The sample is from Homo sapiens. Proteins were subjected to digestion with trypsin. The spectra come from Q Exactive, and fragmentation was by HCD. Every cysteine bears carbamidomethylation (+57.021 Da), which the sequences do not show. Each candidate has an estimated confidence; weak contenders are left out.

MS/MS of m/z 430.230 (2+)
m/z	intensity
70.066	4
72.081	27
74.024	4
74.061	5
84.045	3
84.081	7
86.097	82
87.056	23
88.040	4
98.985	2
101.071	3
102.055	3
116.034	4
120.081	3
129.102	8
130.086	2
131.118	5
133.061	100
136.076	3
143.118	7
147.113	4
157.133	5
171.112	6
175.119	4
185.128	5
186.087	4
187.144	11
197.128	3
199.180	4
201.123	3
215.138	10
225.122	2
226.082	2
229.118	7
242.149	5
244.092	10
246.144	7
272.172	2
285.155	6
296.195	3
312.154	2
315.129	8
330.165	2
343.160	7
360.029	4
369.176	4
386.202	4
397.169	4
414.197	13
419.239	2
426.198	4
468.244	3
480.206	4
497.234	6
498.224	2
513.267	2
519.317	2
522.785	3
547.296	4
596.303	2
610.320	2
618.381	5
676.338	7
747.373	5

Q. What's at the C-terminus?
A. It is asparagine (N).

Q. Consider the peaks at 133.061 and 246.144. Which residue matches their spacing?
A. Here the gap is 113.083, a match for leucine or isoleucine (L/I) with its residue mass of 113.084.

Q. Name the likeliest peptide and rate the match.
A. VANEVTLN
Probability: 99%

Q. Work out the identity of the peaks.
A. 133.06: y1, 86.10: imm L/I, 72.08: imm V, 87.06: imm N, 414.20: b4, 187.14: internal TL-CO, 244.09: internal NE, 215.14: internal TL, 315.13: internal ANE, 343.16: internal NEV, 246.14: y2, 143.12: a2, 229.12: y2-NH3, 171.11: b2, 285.16: b3, 74.06: imm T, 186.09: internal AN, 116.03: y1-NH3, 386.20: a4, 397.17: b4-NH3, 102.06: imm E, 201.12: internal VT, 84.05: imm E-H2O, 197.13: internal TL-H2O, 596.30: b6-H2O, 226.08: internal NE-H2O, 330.17: y3-NH3, 513.27: b5

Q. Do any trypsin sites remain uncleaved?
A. No missed sites.

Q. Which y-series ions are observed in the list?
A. y1 and y2.

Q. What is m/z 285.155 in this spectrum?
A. m/z 285.155 is identified as b3, representing the first 3 residues (VAN), charge 1+.